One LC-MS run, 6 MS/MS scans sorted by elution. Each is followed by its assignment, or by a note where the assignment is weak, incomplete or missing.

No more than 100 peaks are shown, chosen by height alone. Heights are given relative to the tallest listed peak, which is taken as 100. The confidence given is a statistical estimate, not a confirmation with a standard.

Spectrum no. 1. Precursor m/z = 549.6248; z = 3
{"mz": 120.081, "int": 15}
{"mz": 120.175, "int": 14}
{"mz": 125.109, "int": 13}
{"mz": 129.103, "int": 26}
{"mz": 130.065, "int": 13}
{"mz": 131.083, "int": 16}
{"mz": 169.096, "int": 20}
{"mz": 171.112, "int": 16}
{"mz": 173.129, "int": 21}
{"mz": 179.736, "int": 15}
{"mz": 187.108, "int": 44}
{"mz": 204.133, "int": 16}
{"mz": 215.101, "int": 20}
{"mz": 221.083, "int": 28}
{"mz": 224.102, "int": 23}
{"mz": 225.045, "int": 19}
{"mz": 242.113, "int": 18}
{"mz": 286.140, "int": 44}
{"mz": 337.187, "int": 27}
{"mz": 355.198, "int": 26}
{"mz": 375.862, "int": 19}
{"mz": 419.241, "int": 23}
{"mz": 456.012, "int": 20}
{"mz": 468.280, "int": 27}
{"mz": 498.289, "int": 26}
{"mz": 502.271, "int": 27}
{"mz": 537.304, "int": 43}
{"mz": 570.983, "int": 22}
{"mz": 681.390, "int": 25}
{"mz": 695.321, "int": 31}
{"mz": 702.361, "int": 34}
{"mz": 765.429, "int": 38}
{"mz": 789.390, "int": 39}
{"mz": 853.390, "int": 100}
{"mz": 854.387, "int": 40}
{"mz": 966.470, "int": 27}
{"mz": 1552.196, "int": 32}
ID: VNPGSIILSAEM(ox)MLR
P(correct): 85%
Alternatives: VNPGSIILSAEMM(ox)LR (5%)
The peaks do not settle the modification site.
Assigned peaks (first sequence):
- 853.390: y7+
- 854.387: y7+ isotope
- 789.390: y7-CH4SO+
- 702.361: y6-CH4SO+
- 695.321: y5+
- 468.280: int(PGSII)
- 966.470: y8+
- 355.198: int(PGSI)
- 681.390: b7+
- 419.241: y3+
- 224.102: int(PGS-H2O)
- 242.113: int(PGS)

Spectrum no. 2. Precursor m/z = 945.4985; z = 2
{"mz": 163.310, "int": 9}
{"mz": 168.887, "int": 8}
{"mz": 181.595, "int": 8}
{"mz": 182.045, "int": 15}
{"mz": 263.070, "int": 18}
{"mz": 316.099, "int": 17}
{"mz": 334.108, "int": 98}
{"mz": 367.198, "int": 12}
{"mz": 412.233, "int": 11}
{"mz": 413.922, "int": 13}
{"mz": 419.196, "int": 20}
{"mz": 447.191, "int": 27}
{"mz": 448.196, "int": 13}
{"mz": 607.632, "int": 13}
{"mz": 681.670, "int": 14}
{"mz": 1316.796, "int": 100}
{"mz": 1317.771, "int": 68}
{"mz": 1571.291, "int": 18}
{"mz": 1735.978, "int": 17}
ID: M(ox)DALTTPSNWQRVKVK
P(correct): 60%
Alternatives: nothing close
Assigned peaks:
- 334.108: b3+
- 447.191: b4+
- 419.196: a4+
- 263.070: b2+
- 316.099: b3-H2O+
- 448.196: b4+ isotope

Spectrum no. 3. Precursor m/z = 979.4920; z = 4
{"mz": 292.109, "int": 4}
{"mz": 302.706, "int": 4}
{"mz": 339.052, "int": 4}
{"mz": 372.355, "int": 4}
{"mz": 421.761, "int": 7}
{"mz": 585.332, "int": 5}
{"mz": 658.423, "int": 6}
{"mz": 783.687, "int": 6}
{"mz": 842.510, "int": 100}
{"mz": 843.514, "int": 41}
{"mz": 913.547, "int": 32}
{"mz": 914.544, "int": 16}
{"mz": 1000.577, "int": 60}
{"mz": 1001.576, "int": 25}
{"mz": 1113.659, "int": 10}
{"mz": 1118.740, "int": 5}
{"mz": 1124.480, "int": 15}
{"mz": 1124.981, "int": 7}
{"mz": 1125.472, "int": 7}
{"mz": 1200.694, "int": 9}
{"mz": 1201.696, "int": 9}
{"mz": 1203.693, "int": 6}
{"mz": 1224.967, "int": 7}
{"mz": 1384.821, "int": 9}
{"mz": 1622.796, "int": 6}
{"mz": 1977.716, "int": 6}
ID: ALPNFYAFRPSDAFENTAC(cam)MQVALSLSAPSGLILSR
P(correct): 60%
Alternatives: nothing close
Assigned peaks:
- 842.510: y8+
- 1000.577: y10+
- 843.514: y8+ isotope
- 913.547: y9+
- 1001.576: y10+ isotope
- 914.544: y9+ isotope
- 1113.659: y11+
- 1201.696: y12+ isotope
- 1200.694: y12+
- 1384.821: y14+
- 421.761: y8++
- 658.423: y6+

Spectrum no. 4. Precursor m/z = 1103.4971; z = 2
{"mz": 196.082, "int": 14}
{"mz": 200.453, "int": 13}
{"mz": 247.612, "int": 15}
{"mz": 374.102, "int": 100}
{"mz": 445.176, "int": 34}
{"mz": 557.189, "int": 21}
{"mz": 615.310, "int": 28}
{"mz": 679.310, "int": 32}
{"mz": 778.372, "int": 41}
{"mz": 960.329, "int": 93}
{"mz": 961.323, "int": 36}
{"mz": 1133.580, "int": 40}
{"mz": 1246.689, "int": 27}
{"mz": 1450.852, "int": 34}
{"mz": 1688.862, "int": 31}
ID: (pyro)-QDM(ox)VDDQELLELVEM(ox)EVR
P(correct): 90%
Alternatives: nothing close
Assigned peaks:
- 374.102: b3+
- 960.329: b8+
- 778.372: y6+
- 1133.580: y9+
- 679.310: y5+
- 615.310: y5-CH4SO+
- 1246.689: y10+

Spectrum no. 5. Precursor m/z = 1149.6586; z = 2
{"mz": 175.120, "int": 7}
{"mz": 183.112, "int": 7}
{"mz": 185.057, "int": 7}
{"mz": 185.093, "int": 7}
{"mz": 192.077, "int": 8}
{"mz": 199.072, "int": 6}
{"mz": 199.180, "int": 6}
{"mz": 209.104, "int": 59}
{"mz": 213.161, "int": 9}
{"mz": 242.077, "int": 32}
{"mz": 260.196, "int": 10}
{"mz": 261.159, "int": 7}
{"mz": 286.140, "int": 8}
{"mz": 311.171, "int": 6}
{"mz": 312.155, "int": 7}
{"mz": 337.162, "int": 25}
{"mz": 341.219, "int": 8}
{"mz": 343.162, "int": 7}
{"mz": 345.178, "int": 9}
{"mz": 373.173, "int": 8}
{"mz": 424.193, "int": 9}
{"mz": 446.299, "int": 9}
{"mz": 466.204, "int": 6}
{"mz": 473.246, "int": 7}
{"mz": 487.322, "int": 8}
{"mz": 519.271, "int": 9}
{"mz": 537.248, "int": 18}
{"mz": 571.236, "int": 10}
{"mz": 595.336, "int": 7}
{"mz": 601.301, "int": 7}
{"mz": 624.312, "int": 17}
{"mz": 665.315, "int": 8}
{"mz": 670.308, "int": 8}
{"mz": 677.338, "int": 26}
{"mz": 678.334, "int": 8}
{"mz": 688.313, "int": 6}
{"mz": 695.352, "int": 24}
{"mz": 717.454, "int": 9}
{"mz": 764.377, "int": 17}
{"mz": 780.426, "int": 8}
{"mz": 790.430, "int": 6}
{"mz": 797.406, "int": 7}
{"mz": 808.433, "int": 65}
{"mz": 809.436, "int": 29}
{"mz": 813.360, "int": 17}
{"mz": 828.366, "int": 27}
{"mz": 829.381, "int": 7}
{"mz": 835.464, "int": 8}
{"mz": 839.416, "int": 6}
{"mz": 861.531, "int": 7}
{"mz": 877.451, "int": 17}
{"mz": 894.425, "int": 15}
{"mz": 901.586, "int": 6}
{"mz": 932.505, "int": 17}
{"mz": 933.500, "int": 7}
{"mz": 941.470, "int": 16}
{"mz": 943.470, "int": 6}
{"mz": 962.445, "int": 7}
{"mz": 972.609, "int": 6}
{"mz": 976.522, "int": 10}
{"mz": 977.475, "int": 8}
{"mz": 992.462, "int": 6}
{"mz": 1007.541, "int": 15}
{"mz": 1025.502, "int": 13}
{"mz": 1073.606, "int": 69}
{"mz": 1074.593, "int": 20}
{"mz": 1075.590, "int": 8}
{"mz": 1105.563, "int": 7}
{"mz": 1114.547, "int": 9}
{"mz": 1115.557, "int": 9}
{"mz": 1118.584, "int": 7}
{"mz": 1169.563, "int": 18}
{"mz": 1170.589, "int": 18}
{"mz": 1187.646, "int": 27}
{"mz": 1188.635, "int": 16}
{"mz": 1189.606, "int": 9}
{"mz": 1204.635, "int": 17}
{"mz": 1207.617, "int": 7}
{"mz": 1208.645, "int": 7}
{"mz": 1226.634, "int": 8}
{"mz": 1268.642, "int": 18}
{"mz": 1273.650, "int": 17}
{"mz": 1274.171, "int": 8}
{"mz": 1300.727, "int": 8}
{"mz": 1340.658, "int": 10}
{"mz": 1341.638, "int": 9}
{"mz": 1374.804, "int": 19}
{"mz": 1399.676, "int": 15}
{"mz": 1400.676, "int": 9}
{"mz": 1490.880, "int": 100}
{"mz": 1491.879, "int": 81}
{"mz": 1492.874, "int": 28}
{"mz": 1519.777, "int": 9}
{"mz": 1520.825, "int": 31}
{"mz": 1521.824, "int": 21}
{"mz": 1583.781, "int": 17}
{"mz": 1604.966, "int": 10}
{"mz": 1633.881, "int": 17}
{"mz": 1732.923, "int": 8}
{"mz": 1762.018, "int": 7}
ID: AHQSLSAIPLSSSLYAIISVLK
P(correct): 45%
Alternatives: AHQSLSAIPISSSLYAIISVLK (45%)
Leucine and isoleucine cannot be told apart here.
Assigned peaks (first sequence):
- 1490.880: y14+
- 1491.879: y14+ isotope
- 808.433: b8+
- 209.104: b2+
- 809.436: b8+ isotope
- 1492.874: y14+ 2nd isotope
- 677.338: b7-H2O+
- 337.162: b3+
- 695.352: b7+
- 624.312: b6+
- 260.196: y2+
- 424.193: b4+
- 519.271: b5-H2O+
- 446.299: y4+
- 1762.018: y17+
- 790.430: b8-H2O+

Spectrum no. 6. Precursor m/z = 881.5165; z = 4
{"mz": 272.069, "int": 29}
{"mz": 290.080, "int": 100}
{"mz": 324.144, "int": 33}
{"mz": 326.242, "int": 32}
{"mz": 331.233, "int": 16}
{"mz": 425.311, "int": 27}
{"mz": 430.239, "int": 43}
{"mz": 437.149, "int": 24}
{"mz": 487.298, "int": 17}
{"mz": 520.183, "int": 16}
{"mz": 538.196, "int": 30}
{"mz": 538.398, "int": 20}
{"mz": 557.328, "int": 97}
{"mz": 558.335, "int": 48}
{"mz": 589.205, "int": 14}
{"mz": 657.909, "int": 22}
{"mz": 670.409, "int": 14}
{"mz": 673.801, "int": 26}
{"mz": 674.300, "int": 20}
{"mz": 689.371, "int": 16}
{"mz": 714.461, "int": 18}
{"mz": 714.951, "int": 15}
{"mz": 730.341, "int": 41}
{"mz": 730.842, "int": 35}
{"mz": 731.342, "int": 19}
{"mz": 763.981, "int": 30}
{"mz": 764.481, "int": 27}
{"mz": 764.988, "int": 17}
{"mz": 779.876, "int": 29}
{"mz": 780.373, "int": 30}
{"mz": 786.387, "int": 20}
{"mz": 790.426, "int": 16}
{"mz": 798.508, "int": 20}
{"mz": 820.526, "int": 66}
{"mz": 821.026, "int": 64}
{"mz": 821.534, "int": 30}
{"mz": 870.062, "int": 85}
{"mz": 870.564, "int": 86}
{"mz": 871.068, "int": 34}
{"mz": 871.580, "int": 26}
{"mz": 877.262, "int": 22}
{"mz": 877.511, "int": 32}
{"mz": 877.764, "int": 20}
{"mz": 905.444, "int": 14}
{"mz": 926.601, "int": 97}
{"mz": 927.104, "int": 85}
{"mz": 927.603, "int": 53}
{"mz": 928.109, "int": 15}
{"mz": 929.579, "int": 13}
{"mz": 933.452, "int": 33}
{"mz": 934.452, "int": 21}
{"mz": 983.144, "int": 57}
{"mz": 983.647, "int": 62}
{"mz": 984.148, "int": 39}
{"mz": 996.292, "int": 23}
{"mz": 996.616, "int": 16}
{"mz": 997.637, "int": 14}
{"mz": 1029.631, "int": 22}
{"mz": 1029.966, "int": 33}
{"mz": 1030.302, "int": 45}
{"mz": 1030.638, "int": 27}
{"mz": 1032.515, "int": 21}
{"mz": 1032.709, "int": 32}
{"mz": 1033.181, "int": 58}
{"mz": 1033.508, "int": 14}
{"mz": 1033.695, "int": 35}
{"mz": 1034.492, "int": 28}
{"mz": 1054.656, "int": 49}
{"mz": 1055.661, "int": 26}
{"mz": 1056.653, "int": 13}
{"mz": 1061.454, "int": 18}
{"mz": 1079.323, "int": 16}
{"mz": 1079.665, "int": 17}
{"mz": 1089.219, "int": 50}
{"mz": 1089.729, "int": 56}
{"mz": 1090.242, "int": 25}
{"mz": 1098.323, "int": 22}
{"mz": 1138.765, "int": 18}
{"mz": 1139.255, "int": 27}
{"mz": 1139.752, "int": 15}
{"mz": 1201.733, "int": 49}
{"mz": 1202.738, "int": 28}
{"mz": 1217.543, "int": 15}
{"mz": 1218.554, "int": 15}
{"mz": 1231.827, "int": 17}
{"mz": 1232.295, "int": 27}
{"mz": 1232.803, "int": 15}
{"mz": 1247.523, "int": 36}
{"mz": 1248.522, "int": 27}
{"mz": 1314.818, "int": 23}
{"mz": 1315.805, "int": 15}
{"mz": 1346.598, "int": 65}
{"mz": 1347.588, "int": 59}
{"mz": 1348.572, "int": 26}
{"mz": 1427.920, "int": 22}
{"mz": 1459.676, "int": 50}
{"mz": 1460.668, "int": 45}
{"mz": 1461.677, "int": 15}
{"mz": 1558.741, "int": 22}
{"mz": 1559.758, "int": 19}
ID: (ac)-M(ox)GGFTSVWHWVIVLLVIVLLFGAKKIPELAK
P(correct): 95%
Alternatives: nothing close
Assigned peaks:
- 557.328: y5+
- 926.601: y8+
- 870.564: y16++ isotope
- 870.062: y16++
- 820.526: y15++
- 1346.598: b11+
- 821.026: y15++ isotope
- 983.647: y18++ isotope
- 983.144: y18++
- 1089.729: y20++ isotope
- 927.603: y8+ isotope
- 1089.219: y20++
- 1459.676: b12+
- 1054.656: y10+
- 1201.733: y11+
- 558.335: y5+ isotope
- 1460.668: b12+ isotope
- 730.341: b12++
- 984.148: y18++ 2nd isotope
- 1247.523: b10+
- 730.842: b12++ isotope
- 871.068: y16++ 2nd isotope
- 324.144: int(WH)
- 326.242: int(IVL)
- 877.511: p-NH3++++ isotope
- 780.373: b13++ isotope
- 821.534: y15++ 2nd isotope
- 763.981: y14++
- 779.876: b13++
- 1202.738: y11+ isotope
- 425.311: int(VIVL)
- 764.481: y14++ isotope
- 1248.522: b10+ isotope
- 673.801: b11++
- 1055.661: y10+ isotope
- 1314.818: y12+
- 1558.741: b13+
- 877.262: p-NH3++++
- 657.909: y12++
- 798.508: y7+
- 674.300: b11++ isotope
- 877.764: p-NH3++++ 2nd isotope
- 731.342: b12++ 2nd isotope
- 714.461: y13++
- 1061.454: b9+
- 1138.765: y21++
- 764.988: y14++ 2nd isotope
- 331.233: y3+
- 1461.677: b12+ 2nd isotope
- 670.409: y6+
- 997.637: y9+

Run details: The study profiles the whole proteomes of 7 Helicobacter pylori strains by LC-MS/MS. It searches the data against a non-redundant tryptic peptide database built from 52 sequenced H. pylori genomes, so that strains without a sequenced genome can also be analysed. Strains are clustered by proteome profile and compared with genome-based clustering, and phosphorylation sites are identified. Experimental condition: organism: Helicobacter pylori. The proteins were cleaved with trypsin.